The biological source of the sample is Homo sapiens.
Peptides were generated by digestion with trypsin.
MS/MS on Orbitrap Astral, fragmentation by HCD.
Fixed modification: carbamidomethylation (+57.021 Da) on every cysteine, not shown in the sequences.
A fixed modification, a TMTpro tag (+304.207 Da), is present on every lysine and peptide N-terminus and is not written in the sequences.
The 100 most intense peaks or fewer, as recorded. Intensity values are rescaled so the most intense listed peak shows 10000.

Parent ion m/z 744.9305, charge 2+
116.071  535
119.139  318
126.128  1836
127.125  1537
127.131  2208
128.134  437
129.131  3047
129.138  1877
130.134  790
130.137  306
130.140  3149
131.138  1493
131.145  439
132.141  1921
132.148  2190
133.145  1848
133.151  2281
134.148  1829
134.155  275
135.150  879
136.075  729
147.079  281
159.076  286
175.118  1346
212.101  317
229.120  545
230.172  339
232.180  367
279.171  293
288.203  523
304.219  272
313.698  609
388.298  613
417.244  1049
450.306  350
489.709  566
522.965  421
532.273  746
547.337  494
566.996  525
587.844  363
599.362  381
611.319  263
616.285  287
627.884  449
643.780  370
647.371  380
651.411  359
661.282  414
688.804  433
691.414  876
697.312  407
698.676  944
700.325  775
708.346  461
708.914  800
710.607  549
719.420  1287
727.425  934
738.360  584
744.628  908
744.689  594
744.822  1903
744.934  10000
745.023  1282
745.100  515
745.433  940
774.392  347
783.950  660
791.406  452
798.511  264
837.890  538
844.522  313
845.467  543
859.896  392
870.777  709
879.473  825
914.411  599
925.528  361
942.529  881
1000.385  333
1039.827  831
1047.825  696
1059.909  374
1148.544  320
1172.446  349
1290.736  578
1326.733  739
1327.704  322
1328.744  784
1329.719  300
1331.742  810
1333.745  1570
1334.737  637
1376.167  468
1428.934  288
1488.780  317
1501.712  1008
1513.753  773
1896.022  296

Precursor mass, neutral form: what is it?
Multiplying (m/z − 1.00728) by 2 gives a neutral mass of 1487.846 Da.

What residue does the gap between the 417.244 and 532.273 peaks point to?
Here the gap is 115.029, a match for aspartate (D) with its residue mass of 115.027.

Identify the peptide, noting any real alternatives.
LEPTVIDEIR
Estimated probability: 0.99

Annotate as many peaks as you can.
175.118  y1
288.203  y2
417.244  y3
532.273  y4
845.467  y7
942.529  y8
547.337  b2
844.522  b5
727.425  b4-H2O
744.934  p(2+)
126.128  reporter
127.125  reporter
127.131  reporter
128.134  reporter
129.131  reporter
129.138  reporter
130.134  reporter
130.137  reporter
130.140  reporter
131.138  reporter
131.145  reporter
132.141  reporter
132.148  reporter
133.145  reporter
133.151  reporter
134.148  reporter
134.155  reporter
135.150  reporter
745.433  p(2+) isotope

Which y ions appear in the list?
y1, y2, y3, y4, y7 and y8.

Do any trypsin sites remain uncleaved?
Zero.